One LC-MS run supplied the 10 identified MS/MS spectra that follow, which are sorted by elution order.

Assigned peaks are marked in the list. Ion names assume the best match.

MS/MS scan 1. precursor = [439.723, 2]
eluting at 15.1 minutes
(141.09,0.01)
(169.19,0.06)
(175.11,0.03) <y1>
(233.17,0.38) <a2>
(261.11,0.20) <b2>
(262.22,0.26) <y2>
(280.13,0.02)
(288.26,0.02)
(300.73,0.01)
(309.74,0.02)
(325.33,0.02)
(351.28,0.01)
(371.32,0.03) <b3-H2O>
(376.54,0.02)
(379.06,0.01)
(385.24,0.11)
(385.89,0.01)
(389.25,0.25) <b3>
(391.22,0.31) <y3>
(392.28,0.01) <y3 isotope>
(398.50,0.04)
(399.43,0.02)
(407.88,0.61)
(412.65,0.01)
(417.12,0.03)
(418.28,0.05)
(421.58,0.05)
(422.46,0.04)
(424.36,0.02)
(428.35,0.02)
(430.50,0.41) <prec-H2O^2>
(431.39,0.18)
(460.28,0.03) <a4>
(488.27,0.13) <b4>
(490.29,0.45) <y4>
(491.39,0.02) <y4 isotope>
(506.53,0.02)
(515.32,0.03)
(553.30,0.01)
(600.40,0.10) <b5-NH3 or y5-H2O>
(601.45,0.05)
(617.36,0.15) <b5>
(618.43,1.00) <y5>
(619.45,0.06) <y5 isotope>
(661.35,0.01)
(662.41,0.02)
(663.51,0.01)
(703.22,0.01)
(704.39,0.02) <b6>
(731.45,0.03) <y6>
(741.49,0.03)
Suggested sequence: M[Oxidation]IQVESR
Probability: 99%
Alternative assignments: -
Modified residues: oxidation on M1 | Bond coverage: 6 of 6 | Precursor neutral mass: 877.431 Da

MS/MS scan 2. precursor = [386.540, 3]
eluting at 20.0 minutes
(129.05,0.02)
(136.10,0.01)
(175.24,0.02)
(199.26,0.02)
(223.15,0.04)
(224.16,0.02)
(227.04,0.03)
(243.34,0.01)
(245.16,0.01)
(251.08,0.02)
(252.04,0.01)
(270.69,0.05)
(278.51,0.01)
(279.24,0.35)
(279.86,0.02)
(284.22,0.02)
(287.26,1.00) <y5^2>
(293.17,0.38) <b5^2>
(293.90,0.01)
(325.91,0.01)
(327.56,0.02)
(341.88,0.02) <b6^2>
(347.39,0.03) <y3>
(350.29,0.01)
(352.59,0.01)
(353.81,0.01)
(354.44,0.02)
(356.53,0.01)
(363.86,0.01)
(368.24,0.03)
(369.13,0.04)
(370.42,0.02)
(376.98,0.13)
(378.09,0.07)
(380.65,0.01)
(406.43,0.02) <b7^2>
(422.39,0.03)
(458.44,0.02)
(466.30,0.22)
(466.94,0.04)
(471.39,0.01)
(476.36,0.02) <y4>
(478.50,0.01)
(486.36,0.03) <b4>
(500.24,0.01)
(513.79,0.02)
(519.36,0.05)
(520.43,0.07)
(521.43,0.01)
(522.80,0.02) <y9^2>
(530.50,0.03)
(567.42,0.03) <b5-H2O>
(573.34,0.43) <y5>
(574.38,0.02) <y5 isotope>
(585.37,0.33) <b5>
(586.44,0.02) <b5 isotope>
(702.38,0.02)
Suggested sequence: LKDEVPEAEK
Probability: 99%
Alternative assignments: -
Modified residues: none | Bond coverage: 5 of 9 | Precursor neutral mass: 1156.598 Da

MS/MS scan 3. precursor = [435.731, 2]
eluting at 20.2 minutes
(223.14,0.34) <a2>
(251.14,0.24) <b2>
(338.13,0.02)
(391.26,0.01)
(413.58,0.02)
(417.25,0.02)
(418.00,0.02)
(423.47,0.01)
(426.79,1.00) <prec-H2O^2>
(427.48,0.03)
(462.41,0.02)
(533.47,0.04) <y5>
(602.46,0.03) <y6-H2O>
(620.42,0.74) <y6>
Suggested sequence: SYSATTLK
Probability: 90%
Alternative assignments: -
Modified residues: none | Bond coverage: 2 of 7 | Precursor neutral mass: 869.447 Da

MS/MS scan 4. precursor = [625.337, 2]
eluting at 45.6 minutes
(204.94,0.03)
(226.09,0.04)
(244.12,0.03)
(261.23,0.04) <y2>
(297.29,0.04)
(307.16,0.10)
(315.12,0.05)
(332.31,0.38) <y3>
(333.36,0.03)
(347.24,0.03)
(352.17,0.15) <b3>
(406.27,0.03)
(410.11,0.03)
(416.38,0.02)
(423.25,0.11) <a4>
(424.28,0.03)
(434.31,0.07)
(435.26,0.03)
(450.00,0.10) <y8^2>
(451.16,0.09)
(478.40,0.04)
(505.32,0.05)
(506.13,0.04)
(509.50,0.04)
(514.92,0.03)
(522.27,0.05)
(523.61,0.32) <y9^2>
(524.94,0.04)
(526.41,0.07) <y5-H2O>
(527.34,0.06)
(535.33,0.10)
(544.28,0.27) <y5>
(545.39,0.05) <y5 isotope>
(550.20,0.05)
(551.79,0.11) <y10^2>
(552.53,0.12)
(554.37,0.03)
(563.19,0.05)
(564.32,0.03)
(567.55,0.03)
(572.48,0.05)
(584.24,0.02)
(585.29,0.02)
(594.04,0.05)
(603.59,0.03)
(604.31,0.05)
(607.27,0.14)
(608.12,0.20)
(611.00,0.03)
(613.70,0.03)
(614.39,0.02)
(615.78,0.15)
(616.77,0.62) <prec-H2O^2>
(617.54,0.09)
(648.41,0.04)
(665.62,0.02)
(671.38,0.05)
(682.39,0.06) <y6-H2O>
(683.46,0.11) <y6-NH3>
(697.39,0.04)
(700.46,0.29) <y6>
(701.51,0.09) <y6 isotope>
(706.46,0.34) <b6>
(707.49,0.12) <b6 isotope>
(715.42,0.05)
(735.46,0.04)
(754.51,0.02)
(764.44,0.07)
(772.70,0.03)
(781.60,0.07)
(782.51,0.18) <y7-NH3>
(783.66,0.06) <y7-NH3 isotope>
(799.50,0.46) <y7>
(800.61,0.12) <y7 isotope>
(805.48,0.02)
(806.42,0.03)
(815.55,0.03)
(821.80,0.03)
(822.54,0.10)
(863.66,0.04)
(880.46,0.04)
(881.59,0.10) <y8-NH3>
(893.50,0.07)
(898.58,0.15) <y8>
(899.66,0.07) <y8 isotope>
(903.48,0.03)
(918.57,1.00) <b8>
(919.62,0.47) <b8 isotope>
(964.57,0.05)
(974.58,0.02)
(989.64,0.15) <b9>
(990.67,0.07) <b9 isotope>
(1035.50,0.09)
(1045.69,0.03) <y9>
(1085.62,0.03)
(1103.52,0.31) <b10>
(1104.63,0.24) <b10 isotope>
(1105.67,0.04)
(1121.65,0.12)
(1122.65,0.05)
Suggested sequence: FGFVVRPDANK
Probability: 99%
Alternative assignments: -
Modified residues: none | Bond coverage: 9 of 10 | Precursor neutral mass: 1248.659 Da

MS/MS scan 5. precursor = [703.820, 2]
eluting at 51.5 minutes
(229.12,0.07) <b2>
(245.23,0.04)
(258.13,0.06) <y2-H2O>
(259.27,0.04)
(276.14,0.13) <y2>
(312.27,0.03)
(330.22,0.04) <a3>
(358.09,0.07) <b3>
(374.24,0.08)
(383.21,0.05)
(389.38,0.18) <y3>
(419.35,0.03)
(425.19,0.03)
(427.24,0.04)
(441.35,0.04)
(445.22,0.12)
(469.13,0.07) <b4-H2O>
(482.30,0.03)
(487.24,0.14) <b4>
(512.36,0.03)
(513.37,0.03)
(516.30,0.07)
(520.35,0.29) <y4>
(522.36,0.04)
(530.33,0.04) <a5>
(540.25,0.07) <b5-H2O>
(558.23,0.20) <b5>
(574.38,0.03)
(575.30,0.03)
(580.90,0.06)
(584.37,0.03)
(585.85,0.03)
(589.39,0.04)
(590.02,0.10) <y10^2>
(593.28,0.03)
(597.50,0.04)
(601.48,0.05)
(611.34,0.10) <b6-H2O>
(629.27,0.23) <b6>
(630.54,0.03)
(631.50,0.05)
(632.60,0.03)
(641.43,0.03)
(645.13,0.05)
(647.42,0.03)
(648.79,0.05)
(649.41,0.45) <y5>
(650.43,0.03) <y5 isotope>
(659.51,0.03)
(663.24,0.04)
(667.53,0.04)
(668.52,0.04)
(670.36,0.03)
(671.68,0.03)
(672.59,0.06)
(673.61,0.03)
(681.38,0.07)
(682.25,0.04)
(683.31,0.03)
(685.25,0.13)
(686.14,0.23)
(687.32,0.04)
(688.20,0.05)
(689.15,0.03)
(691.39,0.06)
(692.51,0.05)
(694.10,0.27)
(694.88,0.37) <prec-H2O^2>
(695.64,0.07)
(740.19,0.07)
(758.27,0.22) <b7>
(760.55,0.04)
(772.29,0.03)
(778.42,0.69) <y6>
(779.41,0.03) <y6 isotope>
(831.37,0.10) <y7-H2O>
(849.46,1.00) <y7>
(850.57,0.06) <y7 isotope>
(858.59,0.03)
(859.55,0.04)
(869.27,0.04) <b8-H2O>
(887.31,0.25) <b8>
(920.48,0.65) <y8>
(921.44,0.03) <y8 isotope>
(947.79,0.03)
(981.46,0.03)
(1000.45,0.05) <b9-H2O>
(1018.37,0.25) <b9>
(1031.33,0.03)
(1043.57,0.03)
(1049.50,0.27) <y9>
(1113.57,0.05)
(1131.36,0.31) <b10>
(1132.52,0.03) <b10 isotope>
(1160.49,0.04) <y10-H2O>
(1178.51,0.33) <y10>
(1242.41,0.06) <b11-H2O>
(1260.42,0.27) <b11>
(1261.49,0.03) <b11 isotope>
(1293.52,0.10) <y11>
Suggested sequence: IDEEAAEEMIEK
Probability: 99%
Alternative assignments: -
Modified residues: none | Bond coverage: 11 of 11 | Precursor neutral mass: 1405.625 Da

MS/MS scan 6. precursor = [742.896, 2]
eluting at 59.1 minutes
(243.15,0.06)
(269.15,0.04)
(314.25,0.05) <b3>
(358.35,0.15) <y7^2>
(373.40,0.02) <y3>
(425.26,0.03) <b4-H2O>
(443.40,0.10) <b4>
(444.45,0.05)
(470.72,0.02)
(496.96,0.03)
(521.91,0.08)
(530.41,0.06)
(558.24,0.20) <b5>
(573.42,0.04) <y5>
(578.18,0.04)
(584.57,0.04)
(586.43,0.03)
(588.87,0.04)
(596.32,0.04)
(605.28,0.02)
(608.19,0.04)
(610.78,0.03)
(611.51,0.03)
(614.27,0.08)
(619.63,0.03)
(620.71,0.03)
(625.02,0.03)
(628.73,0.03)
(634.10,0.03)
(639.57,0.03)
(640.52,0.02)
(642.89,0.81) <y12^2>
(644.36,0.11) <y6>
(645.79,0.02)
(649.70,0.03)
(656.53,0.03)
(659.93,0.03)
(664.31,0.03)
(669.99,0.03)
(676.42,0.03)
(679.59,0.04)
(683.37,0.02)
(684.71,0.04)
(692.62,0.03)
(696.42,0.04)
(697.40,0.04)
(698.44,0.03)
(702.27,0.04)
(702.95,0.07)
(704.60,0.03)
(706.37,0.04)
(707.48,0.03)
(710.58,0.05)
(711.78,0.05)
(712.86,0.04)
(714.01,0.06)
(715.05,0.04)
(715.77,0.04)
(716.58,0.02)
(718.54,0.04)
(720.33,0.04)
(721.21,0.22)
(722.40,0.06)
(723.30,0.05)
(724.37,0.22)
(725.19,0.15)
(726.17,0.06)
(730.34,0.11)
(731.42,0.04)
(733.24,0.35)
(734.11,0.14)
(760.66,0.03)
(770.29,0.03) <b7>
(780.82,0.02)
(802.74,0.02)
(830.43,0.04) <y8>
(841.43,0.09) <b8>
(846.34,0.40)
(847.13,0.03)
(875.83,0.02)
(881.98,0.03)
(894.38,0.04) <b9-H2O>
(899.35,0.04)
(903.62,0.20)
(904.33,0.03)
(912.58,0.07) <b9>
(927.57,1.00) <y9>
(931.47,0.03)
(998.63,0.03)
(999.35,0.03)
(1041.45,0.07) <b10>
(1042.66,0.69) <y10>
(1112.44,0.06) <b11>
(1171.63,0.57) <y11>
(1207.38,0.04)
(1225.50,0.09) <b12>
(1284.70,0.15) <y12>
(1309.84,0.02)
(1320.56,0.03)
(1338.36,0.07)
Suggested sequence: SIIEDPDAAEAIIK
Probability: 99%
Alternative assignments: -
Modified residues: none | Bond coverage: 11 of 13 | Precursor neutral mass: 1483.777 Da

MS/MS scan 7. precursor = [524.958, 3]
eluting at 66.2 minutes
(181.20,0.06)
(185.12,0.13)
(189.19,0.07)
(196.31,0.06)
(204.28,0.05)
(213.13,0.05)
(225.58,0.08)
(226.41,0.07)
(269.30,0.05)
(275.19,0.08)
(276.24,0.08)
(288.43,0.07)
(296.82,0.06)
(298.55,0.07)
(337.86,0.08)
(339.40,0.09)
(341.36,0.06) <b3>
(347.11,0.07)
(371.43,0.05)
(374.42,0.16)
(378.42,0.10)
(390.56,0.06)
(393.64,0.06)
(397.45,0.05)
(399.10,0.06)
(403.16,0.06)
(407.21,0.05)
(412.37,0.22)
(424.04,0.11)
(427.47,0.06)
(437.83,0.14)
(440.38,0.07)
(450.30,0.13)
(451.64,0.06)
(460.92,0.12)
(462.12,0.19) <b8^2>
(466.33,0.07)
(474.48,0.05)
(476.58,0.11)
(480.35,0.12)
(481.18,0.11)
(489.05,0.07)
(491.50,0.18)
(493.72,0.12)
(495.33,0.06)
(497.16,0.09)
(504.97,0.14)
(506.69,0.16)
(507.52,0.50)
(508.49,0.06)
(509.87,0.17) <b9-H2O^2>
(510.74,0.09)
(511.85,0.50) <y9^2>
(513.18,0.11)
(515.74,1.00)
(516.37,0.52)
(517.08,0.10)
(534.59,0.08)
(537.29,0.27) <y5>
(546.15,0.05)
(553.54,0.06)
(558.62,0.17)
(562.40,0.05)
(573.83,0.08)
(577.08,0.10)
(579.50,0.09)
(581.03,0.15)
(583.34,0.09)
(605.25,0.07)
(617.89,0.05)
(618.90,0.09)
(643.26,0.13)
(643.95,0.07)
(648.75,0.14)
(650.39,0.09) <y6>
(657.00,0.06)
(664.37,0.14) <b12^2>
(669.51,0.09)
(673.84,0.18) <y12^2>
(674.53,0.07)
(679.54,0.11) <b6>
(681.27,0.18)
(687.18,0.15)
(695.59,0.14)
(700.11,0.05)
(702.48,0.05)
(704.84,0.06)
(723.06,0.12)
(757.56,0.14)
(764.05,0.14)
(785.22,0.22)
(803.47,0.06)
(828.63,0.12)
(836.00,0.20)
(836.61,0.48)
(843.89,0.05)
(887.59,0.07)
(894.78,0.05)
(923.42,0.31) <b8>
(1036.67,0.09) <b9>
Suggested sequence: LINPIQDEIYGAVK
Probability: 90%
Alternative assignments: -
Modified residues: none | Bond coverage: 7 of 13 | Precursor neutral mass: 1571.852 Da

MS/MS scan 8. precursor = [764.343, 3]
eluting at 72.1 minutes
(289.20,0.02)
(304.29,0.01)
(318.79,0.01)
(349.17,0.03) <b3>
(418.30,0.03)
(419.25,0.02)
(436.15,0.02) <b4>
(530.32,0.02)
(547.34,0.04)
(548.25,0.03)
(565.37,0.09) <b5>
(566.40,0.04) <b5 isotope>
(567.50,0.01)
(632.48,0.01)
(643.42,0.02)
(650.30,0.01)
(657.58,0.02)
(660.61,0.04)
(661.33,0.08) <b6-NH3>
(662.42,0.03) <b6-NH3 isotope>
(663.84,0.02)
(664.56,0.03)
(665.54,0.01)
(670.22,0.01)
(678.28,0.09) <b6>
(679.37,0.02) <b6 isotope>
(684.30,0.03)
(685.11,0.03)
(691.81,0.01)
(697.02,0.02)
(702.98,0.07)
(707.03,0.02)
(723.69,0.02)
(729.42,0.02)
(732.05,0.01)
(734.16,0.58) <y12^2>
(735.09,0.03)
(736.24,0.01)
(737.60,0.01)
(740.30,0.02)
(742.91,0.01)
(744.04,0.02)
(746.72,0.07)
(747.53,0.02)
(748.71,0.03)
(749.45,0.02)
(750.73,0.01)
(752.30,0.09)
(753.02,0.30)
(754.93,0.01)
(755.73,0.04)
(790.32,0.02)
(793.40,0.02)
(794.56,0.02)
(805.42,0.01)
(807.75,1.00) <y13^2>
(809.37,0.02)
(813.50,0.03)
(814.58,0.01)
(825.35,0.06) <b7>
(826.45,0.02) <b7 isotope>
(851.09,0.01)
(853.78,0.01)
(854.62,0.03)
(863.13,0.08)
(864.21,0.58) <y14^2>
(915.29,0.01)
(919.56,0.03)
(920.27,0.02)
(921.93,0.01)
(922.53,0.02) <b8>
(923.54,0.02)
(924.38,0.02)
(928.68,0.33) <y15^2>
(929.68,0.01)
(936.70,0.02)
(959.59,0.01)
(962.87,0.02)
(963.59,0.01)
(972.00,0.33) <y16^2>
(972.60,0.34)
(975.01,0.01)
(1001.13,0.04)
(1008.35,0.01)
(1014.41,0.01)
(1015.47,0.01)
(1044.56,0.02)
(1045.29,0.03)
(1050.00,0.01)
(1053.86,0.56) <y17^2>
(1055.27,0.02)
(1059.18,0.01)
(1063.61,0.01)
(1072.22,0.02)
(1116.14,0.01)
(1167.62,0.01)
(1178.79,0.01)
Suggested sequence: ANYSELFPSDEESADRWFK
Probability: 99%
Alternative assignments: -
Modified residues: none | Bond coverage: 7 of 18 | Precursor neutral mass: 2290.007 Da

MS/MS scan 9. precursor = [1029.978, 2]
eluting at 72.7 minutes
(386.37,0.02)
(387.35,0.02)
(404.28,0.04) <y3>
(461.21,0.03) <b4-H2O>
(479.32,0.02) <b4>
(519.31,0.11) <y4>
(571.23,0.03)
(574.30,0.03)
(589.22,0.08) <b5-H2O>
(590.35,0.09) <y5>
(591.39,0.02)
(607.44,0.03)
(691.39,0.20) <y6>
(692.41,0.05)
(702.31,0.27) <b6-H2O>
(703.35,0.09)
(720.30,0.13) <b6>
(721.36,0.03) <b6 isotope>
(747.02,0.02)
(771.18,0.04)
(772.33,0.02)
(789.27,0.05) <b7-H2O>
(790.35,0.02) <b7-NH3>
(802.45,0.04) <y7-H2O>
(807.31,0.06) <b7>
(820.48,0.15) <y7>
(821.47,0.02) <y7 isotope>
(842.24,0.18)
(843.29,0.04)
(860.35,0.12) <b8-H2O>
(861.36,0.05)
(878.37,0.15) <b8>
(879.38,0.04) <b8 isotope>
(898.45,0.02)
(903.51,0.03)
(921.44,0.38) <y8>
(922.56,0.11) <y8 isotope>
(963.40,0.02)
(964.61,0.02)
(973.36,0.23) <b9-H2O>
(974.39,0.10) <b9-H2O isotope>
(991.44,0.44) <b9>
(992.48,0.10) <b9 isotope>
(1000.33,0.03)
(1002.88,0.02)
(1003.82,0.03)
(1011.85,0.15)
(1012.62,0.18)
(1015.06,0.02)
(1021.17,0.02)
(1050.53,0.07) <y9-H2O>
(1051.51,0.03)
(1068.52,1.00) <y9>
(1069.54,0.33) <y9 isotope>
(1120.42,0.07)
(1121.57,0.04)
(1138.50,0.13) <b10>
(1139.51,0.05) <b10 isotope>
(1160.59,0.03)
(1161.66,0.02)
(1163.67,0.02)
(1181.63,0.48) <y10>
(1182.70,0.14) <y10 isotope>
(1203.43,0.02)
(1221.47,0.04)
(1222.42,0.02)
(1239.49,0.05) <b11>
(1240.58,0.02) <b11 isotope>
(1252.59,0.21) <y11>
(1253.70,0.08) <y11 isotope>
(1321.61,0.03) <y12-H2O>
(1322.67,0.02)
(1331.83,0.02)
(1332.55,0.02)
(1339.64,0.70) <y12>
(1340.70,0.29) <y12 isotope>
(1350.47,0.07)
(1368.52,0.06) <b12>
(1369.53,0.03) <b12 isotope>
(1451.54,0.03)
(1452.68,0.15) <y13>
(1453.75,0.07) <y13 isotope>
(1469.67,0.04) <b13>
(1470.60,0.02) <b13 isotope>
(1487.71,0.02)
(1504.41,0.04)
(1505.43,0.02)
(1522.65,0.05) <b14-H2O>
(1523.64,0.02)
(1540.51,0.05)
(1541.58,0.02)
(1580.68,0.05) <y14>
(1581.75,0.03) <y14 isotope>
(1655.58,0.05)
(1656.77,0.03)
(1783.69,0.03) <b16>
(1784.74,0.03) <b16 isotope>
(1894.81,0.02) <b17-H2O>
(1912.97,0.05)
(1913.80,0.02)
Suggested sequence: EGYEQISAIFTETADQEK
Probability: 99%
Alternative assignments: -
Modified residues: none | Bond coverage: 13 of 17 | Precursor neutral mass: 2057.941 Da

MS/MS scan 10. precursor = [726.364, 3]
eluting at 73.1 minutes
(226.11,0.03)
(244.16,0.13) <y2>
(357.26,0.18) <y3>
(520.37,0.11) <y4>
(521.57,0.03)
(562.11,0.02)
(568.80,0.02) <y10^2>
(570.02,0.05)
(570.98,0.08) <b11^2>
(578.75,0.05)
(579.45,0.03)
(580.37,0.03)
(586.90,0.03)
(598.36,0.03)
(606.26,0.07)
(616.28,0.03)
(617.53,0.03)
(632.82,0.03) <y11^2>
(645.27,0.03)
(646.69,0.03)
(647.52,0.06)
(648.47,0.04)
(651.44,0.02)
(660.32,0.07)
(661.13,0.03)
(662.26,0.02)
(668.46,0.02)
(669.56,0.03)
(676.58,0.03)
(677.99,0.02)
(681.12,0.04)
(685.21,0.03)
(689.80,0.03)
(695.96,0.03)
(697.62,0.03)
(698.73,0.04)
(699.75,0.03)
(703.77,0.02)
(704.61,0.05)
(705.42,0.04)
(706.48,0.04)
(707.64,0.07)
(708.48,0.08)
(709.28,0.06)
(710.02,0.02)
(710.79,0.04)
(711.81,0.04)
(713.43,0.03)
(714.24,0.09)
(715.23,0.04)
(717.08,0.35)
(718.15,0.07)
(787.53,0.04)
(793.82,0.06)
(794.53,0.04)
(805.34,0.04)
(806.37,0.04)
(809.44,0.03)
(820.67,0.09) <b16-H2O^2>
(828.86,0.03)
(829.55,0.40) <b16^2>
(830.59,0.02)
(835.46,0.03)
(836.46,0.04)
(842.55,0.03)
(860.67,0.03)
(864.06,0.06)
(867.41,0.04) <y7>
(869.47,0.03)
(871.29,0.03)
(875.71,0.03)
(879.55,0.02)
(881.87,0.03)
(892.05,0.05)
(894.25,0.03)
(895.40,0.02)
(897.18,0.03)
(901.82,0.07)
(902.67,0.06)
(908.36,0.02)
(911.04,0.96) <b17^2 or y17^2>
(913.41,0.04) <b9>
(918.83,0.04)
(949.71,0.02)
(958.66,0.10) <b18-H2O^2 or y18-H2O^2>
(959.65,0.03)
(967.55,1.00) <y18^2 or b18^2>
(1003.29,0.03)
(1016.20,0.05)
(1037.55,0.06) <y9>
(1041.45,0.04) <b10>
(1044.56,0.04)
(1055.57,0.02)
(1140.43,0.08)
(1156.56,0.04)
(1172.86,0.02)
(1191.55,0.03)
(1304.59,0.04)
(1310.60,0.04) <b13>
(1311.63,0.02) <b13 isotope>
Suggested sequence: QDLADGELAQVAVM[Oxidation]EAYLPK
Probability: 90%
Alternative assignments: -
Modified residues: oxidation on M14 | Bond coverage: 7 of 19 | Precursor neutral mass: 2176.070 Da

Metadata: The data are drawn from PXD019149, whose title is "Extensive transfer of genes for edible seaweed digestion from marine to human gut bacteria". The sample was prepared from Bacteroides thetaiotaomicron. Conditions of this sample: strain: 3731. The protease here was trypsin. Peptides were fragmented with CID and the spectra were recorded on LTQ Orbitrap Classic. Low-resolution MS/MS; allow 0.5 m/z on fragment masses.